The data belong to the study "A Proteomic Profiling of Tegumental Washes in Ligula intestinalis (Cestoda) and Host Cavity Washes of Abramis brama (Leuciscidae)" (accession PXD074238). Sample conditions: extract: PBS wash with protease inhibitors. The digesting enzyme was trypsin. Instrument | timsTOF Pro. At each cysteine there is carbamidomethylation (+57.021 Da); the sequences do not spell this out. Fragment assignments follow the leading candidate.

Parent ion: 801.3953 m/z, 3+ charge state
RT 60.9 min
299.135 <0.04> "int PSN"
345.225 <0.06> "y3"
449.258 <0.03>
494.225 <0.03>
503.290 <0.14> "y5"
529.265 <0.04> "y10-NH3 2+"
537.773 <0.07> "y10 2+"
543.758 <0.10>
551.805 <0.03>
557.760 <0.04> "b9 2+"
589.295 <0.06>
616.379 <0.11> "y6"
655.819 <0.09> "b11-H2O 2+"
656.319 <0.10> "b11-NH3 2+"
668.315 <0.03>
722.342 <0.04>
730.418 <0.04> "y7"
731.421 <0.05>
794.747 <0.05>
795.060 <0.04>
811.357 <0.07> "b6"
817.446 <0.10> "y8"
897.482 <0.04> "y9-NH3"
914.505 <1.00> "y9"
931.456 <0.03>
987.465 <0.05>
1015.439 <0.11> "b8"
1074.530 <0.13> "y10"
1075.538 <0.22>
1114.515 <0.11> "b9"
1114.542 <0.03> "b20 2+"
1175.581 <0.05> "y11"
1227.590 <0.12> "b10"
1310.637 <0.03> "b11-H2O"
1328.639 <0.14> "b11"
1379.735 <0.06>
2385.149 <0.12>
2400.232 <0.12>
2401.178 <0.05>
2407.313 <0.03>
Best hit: MWNEHLGFVLTCPSNLGTGLR (firm, 99%)
Chemical formula: C106H164N30O30S2; Measured neutral mass: 2401.164 Da; Termini: one end was not made by the enzyme